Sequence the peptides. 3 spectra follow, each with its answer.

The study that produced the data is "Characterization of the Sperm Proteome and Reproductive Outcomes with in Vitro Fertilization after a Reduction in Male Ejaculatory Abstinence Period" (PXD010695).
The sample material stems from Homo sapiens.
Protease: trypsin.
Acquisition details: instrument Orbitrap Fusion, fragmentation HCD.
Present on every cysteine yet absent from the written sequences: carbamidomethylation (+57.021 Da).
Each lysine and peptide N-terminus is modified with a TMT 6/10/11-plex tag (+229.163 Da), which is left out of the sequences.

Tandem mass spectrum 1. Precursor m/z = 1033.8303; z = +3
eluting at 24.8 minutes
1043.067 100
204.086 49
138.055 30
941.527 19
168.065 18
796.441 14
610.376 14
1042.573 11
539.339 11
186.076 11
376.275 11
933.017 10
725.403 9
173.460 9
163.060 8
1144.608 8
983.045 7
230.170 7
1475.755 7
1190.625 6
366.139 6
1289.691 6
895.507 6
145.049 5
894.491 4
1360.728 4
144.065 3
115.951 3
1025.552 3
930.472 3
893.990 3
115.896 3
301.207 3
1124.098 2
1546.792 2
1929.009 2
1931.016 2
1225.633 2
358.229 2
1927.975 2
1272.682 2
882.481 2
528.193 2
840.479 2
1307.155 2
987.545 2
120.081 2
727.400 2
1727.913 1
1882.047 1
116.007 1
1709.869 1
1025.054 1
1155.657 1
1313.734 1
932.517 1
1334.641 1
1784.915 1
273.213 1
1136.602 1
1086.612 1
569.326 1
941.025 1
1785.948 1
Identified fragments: y1 +K = 376.28, y2 +Y = 539.34, y3 +A = 610.38, y4 +D = 725.40, y5 +A = 796.44, y6 +V = 895.51, y7 +F = 1042.57, y8 +L = 1155.66, y10 +GT = 1313.73, b1 +A = 301.21, b2 +G = 358.23, b4 +PN = 569.33, b6 +GT = 727.40, b7 +L = 840.48, b8 +F = 987.55, b9 +V = 1086.61, b11 +AD = 1272.68, y7-NH3 = 1025.55, a1 = 273.21, HexNAc fragment = 138.06, HexNAc fragment = 144.07, HexNAc-2H2O = 168.07, HexNAc-H2O = 186.08, HexNAc = 204.09, HexHexNAc = 366.14, Hex2HexNAc = 528.19, Y0++ = 941.53, Y1++ = 1043.07, Y2++ = 1144.61, Y3++ = 1225.63, Y0 = 1882.05, imm(F) = 120.08, tag ion = 230.17
Leading candidate: AGPN[Glycan:HexNAc2Hex5]GTLFVADAYK picked at isotope +1, 90%
Mods: an N-glycan of composition HexNAc2Hex5 on N4; Share of listed intensity explained: 77%; Organism: Homo sapiens

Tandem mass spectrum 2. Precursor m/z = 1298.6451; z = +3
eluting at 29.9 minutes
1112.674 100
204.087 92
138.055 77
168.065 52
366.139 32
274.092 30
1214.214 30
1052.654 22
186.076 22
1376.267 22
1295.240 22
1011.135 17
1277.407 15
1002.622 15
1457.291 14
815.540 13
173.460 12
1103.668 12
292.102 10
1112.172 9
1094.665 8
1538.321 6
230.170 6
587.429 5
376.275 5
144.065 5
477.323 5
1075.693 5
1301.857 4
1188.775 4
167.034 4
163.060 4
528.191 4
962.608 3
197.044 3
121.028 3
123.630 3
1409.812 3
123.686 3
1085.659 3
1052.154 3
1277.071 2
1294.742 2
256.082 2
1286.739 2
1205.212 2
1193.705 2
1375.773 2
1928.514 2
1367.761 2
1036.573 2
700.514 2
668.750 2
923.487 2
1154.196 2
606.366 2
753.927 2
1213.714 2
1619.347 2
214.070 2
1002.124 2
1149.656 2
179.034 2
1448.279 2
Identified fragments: y1 +K = 376.28, y2 +T = 477.32, y3 +E = 606.37, b1 +K = 587.43, b2 +L = 700.51, b3 +D = 815.54, b4 +F = 962.61, b5 +I = 1075.69, b6 +I = 1188.78, b7 +L = 1301.86, HexNAc fragment = 138.06, HexNAc fragment = 144.07, HexNAc-2H2O = 168.07, HexNAc-H2O = 186.08, HexNAc = 204.09, NeuAc-H2O = 274.09, NeuAc = 292.10, HexHexNAc = 366.14, Hex2HexNAc = 528.19, Y0++ = 1011.14, Y1++ = 1112.67, Y2++ = 1214.21, Y3++ = 1295.24, Y4++ = 1376.27, Y5++ = 1457.29, tag ion = 230.17
Leading candidate: KLDFIILN[Glycan:HexNAc3Hex6NeuAc1]ETK, 90%
Mods: an N-glycan of composition HexNAc3Hex6NeuAc1 on N8; Share of listed intensity explained: 78%; Organism: Homo sapiens

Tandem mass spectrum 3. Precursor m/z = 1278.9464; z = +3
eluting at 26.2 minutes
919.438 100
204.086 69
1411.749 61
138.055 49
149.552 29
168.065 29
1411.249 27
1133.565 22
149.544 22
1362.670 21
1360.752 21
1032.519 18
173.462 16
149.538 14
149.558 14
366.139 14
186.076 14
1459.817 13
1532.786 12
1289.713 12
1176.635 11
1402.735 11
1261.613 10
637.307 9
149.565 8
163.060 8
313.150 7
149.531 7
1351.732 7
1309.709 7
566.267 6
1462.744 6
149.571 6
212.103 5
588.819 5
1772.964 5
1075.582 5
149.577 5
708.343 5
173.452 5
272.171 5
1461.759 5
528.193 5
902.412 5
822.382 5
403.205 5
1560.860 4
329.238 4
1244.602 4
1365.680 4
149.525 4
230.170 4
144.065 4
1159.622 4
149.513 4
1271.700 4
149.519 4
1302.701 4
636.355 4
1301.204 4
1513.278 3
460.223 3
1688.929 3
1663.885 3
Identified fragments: y3 +NNR = 403.21, y4 +Y = 566.27, y5 +A = 637.31, y6 +A = 708.34, y7 +N = 822.38, y8 +P = 919.44, y8++ = 460.22, y9 +L = 1032.52, y10 +T = 1133.57, y11 +Q = 1261.61, y12 +T = 1362.67, y13 +V = 1461.76, y14 +A = 1532.79, b1 +V = 329.24, y8-NH3 = 902.41, y11-NH3 = 1244.60, HexNAc fragment = 138.06, HexNAc fragment = 144.07, HexNAc-2H2O = 168.07, HexNAc-H2O = 186.08, HexNAc = 204.09, HexHexNAc = 366.14, Hex2HexNAc = 528.19, Y0++ = 1309.71, Y1++ = 1411.25, int PN = 212.10, tag ion = 230.17, Y1++ isotope = 1411.75
Leading candidate: VN[Glycan:HexNAc2Hex5]LTTNTIAVTQTLPNAAYNNR, 90%
Mods: an N-glycan of composition HexNAc2Hex5 on N2; Share of listed intensity explained: 64%; Organism: Homo sapiens